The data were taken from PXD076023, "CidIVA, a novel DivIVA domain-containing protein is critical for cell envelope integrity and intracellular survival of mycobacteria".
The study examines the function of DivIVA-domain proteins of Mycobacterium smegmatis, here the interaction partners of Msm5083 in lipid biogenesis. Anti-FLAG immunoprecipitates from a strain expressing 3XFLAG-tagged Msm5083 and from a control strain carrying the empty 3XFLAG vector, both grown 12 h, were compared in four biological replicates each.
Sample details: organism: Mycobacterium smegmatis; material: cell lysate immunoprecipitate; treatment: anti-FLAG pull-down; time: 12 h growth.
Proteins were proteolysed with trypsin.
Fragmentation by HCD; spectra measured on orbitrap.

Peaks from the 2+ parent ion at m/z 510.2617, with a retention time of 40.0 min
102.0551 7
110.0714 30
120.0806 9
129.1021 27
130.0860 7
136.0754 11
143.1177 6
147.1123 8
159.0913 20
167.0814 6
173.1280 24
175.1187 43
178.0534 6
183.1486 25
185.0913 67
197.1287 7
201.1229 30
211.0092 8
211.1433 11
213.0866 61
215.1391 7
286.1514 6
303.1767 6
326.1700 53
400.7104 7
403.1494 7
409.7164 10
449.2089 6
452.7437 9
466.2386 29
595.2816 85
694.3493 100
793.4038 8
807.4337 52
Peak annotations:
y1	175.1187
y2	303.1767
y3	466.2386
y4	595.2816
y5	694.3493
y6	807.4337
y7^2+	452.7437
b2	213.0866
b3	326.1700
y2-17	286.1514
y3-17	449.2089
a2	185.0913
PL-28 internal	183.1486
PL internal	211.1433
imm(E)	102.0551
imm(Y)	136.0754
Sequence: DPLVEYQR
Reliability: 99%
Other candidates: none
Elemental formula: C45H70N12O15
Precursor mass error: +0.5 ppm
Intensity explained: 72%
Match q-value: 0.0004
Neutral mass: 1018.509 Da
Residues the ladder does not order: none